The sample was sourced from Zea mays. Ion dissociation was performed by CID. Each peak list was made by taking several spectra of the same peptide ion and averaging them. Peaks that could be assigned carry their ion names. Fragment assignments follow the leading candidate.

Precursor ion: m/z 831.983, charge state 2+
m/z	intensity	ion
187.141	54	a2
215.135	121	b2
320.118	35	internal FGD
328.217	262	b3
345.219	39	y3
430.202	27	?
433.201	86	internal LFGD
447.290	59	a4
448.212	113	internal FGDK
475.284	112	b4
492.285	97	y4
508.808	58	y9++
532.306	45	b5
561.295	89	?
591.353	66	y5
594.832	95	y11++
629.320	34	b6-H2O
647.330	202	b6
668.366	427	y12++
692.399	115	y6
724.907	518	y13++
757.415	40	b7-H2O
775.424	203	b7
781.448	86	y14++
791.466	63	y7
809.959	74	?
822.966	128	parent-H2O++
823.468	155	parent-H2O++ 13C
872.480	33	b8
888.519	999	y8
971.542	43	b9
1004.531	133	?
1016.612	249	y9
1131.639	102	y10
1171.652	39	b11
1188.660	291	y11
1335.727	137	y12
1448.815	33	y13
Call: TLLFGDKPVTVFGIR (prob. 0.99)
Elemental formula: C79H127N19O20 | Monoisotopic mass: 1661.9505 Da | Explained intensity: 94% | Cleavages seen: 12 of 14 | From protein: Glyceraldehyde-3-phosphate dehydrogenase 1, cytosolic (GAPC1, P08735) | Species: Zea mays